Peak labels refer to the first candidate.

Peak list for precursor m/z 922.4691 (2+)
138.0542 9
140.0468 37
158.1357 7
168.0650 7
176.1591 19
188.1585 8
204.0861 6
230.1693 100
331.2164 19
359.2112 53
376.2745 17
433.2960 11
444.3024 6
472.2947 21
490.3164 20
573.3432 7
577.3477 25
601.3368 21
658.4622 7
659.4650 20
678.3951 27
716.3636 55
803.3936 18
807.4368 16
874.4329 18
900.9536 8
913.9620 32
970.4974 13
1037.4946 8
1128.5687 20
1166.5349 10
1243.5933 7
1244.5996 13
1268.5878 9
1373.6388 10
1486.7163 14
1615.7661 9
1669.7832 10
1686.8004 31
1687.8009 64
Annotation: {"376.2745": "y1 +K[TMT6plex]", "433.2960": "y2 +G", "490.3164": "y3 +G", "577.3477": "y4 +S", "678.3951": "y5 +T", "807.4368": "y6 +E", "970.4974": "y7 +Y", "1128.5687": "y9 +SA", "1243.5933": "y10 +D", "359.2112": "b1 +[TMT6plex]-E", "472.2947": "b2 +L", "601.3368": "b3 +E", "716.3636": "b4 +D", "803.3936": "b5 +S", "874.4329": "b6 +A", "1037.4946": "b7 +Y", "1166.5349": "b8 +E", "331.2164": "a1", "444.3024": "a2", "573.3432": "a3", "230.1693": "intact tag"}
First choice: [TMT6plex]-ELEDSAYETSGGK[TMT6plex] - confident
Chemical formula: C73[13C]8H128N16[15N]2O30; Calculated mass: 1842.9253 Da; Mass error: -0.9 ppm; Intensity explained: 60%; Backbone bonds with an ion: 12 of 12; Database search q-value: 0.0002; From protein: receptor protein-tyrosine kinase (NEMVEDRAFT_v1g234961, A7S5K8); Species: Nematostella vectensis; Precursor neutral mass: 1842.924 Da; Residues whose order the peaks leave open: none

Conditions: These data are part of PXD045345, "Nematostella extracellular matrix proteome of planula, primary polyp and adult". Organism: Nematostella vectensis. Proteolytic enzyme: trypsin. Measured on Q Exactive.